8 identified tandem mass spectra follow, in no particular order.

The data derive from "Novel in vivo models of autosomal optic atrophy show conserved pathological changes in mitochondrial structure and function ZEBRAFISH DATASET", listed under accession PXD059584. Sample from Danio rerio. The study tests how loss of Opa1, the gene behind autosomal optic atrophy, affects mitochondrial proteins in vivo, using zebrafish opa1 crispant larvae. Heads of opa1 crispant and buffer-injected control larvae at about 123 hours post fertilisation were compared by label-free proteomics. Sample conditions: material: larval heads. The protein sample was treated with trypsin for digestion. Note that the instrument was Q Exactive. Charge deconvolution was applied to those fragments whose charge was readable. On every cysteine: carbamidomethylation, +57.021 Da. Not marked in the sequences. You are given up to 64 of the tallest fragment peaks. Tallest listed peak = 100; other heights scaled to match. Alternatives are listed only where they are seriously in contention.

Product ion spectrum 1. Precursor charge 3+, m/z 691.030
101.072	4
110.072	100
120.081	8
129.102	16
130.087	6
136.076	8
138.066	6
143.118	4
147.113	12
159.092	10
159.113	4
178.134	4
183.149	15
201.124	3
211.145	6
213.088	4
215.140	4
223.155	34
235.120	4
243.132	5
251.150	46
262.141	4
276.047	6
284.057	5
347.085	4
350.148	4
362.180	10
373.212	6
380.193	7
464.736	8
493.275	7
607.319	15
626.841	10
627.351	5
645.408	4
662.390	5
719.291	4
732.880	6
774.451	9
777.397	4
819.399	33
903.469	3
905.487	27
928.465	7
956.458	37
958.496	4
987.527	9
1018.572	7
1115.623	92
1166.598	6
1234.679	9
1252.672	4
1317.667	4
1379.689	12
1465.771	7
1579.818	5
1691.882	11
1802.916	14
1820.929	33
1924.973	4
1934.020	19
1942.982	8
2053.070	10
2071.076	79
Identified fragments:
147.113,y1
645.408,y5
774.451,y6
905.487,y7
1018.572,y8
1115.623,y9
1252.672,y10
626.841,y10++
732.880,y12++
1691.882,y14
1820.929,y15
1934.020,y16
251.150,b2
380.193,b3
493.275,b4
607.319,b5
819.399,b7
956.458,b8
1166.598,b10
1924.973,b16
129.102,y1-H2O
130.087,y1-NH3
1234.679,y10-H2O
1802.916,y15-H2O
958.496,y16-H2O++
362.180,b3-H2O
223.155,a2
928.465,a8
2071.076,precursor
183.149,int(PI-CO)
211.145,int(PI)
213.088,int(PD)
215.140,int(TL)
235.120,int(HP)
243.132,int(LE)
350.148,int(PDH)
101.072,Imm-Q
110.072,Imm-H
Leading candidate: HLEINPDHPIMETLRQK
ID confidence: 0.99
Not ruled out: n/a
Formula: C90H147N27O27S; Calculated mass: 2070.0680 Da; Cleavages seen: 12 of 16; Protein: Heat shock protein HSP 90-beta (hsp90ab1, O57521)

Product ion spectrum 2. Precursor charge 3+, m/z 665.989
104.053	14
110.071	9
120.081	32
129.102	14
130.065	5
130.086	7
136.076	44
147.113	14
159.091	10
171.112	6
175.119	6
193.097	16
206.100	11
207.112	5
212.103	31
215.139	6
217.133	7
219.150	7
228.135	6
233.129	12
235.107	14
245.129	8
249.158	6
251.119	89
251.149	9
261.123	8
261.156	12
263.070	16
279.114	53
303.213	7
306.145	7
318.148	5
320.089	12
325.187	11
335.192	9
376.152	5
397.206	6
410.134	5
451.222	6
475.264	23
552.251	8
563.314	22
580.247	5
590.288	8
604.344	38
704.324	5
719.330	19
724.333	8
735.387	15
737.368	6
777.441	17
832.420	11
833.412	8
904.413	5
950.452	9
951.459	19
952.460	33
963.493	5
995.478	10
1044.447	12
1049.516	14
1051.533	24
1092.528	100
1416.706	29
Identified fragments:
147.113,y1
303.213,y2
475.264,y4
590.288,y5
719.330,y6
832.420,y7
995.478,y8
1092.528,y9
1416.706,y12
171.112,b2
318.148,b3
580.247,b5
904.413,b8
129.102,y1-H2O
130.086,y1-NH3
552.251,a5
320.089,int(GM[+15.9949]D)
325.187,int(PNL)
410.134,int(M[+15.9949]DF)
104.053,Imm-M
120.081,Imm-F
136.076,Imm-Y
Leading candidate: LGM[+15.9949]DFPNLPYLEDGDRK
ID confidence: 0.99
Not ruled out: n/a
Formula: C88H134N22O29S; Calculated mass: 1994.9408 Da; Cleavages seen: 11 of 16; Protein: glutathione transferase (gstm.1, Q6PFJ6)

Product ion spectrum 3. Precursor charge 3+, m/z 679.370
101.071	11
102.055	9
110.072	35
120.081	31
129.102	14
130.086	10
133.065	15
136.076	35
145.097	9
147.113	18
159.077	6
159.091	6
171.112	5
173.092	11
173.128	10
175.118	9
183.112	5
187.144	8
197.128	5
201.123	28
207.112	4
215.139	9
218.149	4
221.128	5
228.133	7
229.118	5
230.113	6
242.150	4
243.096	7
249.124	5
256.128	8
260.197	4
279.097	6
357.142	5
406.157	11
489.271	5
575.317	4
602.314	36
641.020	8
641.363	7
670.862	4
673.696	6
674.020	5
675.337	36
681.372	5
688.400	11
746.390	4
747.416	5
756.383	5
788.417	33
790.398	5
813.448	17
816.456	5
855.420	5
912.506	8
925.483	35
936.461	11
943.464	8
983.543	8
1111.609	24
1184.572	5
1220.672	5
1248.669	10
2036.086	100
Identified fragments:
175.118,y1
489.271,y4
675.337,y6
788.417,y7
925.483,y8
641.020,y17+++
813.448,b7
912.506,b8
983.543,b9
1111.609,b10
1248.669,b11
681.372,b12++
1220.672,a11
673.696,precursor-NH3+++
2036.086,precursor
101.071,Imm-Q
102.055,Imm-E
110.072,Imm-H
Leading candidate: DSRLVLEVAQHLGENTVR
ID confidence: 0.90
Not ruled out: n/a
Formula: C86H146N28O29; Calculated mass: 2035.0811 Da; Cleavages seen: 9 of 17; Protein: ATP synthase subunit beta (atp5f1b, A8WGC6)

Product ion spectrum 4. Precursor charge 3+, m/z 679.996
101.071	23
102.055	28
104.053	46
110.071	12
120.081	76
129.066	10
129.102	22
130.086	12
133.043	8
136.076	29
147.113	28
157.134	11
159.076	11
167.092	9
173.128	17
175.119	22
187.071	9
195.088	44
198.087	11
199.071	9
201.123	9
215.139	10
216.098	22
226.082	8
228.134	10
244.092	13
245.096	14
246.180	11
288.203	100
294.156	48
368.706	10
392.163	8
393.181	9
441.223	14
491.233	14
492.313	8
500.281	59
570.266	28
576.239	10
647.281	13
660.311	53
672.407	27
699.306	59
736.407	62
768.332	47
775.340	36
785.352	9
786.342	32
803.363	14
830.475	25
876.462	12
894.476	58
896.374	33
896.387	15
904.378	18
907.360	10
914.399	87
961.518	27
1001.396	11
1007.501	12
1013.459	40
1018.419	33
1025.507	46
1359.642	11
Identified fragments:
147.113,y1
246.180,y2
173.128,y3++
492.313,y4
736.407,y6
368.706,y6++
894.476,y8
1025.507,y9
195.088,b2
294.156,b3
441.223,b4
570.266,b5
699.306,b6
786.342,b7
914.399,b8
1013.459,b9
129.102,y1-H2O
130.086,y1-NH3
672.407,y6-CH4SO
830.475,y8-CH4SO
876.462,y8-H2O
961.518,y9-CH4SO
1007.501,y9-H2O
768.332,b7-H2O
896.387,b8-H2O
167.092,a2
159.076,int(GT)
198.087,int(SQ-H2O)
216.098,int(SQ)
228.134,int(QV)
245.096,int(PM[+15.9949])
392.163,int(PM[+15.9949]F)
491.233,int(PM[+15.9949]FV)
101.071,Imm-Q
102.055,Imm-E
104.053,Imm-M
110.071,Imm-H
120.081,Imm-F
Leading candidate: GHVFEESQVMGTPM[+15.9949]FVVK
ID confidence: 0.99
Not ruled out: n/a
Formula: C91H140N22O27S2; Calculated mass: 2036.9700 Da; Cleavages seen: 14 of 17; Protein: Elongation factor 2b (eef2b, Q6P3J5)

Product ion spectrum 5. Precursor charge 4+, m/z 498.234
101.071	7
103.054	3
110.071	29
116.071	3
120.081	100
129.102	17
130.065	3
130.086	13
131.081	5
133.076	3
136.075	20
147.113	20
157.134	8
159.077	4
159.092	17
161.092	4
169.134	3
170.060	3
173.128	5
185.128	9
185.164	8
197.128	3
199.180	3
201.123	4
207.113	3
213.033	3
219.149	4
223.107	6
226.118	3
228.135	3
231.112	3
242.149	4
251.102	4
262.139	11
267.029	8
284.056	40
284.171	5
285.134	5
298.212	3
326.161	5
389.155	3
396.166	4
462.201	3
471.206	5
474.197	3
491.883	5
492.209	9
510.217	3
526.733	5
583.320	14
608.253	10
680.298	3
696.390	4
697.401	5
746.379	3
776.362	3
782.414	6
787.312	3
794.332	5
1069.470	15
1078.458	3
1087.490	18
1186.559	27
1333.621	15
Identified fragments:
147.113,y1
284.171,y2
207.113,y3++
1087.490,y8
1186.559,y9
1333.621,y10
776.362,y12++
510.217,b5
129.102,y1-H2O
130.086,y1-NH3
1069.470,y8-H2O
492.209,b5-H2O
161.092,a2
223.107,int(SY-CO)
228.135,int(VQ)
251.102,int(SY)
101.071,Imm-Q
110.071,Imm-H
120.081,Imm-F
136.075,Imm-Y
Leading candidate: TSSYAFFVQTCREEHK
ID confidence: 0.99
Not ruled out: n/a
Formula: C87H128N24O28S; Calculated mass: 1988.9051 Da; Cleavages seen: 8 of 15; Protein: High mobility group protein B2 (hmgb2a, A0A8M1N808)

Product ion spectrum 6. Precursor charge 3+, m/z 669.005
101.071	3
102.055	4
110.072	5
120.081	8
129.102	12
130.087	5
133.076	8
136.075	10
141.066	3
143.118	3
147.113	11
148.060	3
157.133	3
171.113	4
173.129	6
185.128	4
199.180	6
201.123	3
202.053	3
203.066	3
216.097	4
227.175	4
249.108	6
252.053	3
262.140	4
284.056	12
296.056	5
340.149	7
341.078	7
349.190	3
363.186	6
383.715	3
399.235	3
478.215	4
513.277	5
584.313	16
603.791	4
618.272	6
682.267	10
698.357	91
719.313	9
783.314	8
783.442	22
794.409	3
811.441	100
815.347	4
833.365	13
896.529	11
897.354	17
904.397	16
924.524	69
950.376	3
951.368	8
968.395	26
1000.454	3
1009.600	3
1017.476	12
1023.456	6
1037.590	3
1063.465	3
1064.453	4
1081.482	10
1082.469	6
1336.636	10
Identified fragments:
147.113,y1
262.140,y2
363.186,y3
478.215,y4
682.267,y6
783.314,y7
897.354,y8
968.395,y9
1081.482,y10
399.235,b3
513.277,b4
584.313,b5
698.357,b6
811.441,b7
924.524,b8
129.102,y1-H2O
130.087,y1-NH3
618.272,y6-CH4SO
833.365,y8-CH4SO
904.397,y9-CH4SO
951.368,y9-NH3
1017.476,y10-CH4SO
1063.465,y10-H2O
1064.453,y10-NH3
794.409,b7-NH3
783.442,a7
896.529,a8
157.133,int(IA-CO)
185.128,int(IA)
199.180,int(IL-CO)
216.097,int(NT)
227.175,int(IL)
102.055,Imm-E
Leading candidate: RIENANILIANTGM[+15.9949]DTDK
ID confidence: 0.99
Not ruled out: n/a
Formula: C82H141N25O31S; Calculated mass: 2003.9946 Da; Cleavages seen: 14 of 17; Protein: T-complex protein 1 subunit beta (cct2, Q6PBW6)

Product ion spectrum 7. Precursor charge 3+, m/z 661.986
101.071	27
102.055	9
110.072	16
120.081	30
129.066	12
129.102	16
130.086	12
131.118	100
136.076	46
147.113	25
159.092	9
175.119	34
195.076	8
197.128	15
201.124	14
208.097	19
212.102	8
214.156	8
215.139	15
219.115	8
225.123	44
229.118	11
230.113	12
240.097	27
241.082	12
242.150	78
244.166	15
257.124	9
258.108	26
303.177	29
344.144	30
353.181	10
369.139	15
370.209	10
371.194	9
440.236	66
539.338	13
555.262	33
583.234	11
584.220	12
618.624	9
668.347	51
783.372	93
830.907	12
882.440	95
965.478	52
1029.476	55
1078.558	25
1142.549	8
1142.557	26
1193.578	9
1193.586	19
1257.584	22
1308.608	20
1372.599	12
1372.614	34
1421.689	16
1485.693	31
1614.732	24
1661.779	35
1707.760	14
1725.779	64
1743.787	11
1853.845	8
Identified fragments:
175.119,y1
303.177,y2
440.236,y3
555.262,y4
668.347,y5
783.372,y6
882.440,y7
1029.476,y8
1142.557,y9
1257.584,y10
1372.614,y11
1485.693,y12
1614.732,y13
242.150,b2
370.209,b3
965.478,y8-CH4SO
1078.558,y9-CH4SO
1193.586,y10-CH4SO
1308.608,y11-CH4SO
1725.779,y14-NH3
1853.845,y15-NH3
225.123,b2-NH3
353.181,b3-NH3
214.156,a2
201.124,int(LD-CO)
229.118,int(LD)
230.113,int(QE-CO)
240.097,int(QE-H2O)
257.124,int(QQ)
258.108,int(QE)
344.144,int(LDD)
371.194,int(QEL)
101.071,Imm-Q
102.055,Imm-E
110.072,Imm-H
Leading candidate: LQQELDDLM[+15.9949]VDLDHQR
ID confidence: 0.99
Not ruled out: n/a
Formula: C82H134N24O31S; Calculated mass: 1982.9368 Da; Cleavages seen: 14 of 15; Protein: Myosin-10 isoform X1 (myh10, A0A8M3BA62)

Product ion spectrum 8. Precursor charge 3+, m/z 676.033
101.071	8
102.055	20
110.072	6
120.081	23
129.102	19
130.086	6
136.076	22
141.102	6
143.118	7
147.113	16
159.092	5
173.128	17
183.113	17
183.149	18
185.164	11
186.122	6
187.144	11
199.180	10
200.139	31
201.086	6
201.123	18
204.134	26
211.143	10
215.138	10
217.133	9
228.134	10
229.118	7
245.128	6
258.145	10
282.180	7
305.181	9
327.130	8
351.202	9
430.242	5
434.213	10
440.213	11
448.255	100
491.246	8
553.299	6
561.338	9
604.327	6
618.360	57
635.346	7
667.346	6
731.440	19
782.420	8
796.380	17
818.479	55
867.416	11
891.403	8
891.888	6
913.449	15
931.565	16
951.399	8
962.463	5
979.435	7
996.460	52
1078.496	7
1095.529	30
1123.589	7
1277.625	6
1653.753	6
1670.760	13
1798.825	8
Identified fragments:
147.113,y1
204.134,y2
351.202,y3
448.255,y4
561.338,y5
618.360,y6
731.440,y7
818.479,y8
931.565,y9
211.143,b2
440.213,b4
553.299,b5
667.346,b6
796.380,b7
867.416,b8
996.460,b9
1095.529,b10
129.102,y1-H2O
130.086,y1-NH3
186.122,y2-H2O
430.242,y4-H2O
979.435,b9-NH3
1078.496,b10-NH3
1277.625,b12-H2O
183.149,a2
173.128,int(IS-CO)
183.113,int(IS-H2O)
200.139,int(IN-CO)
201.086,int(EA)
201.123,int(IS)
217.133,int(PF-CO)
228.134,int(IN)
229.118,int(DI)
245.128,int(PF)
258.145,int(SLG)
327.130,int(PND)
102.055,Imm-E
120.081,Imm-F
Leading candidate: LPNDINEAEVISLGLPFGK
ID confidence: 0.99
Not ruled out: n/a
Formula: C92H148N22O29; Calculated mass: 2025.0783 Da; Cleavages seen: 16 of 18; Protein: Polypyrimidine tract-binding protein 1 (ptbp1a, Q503D3)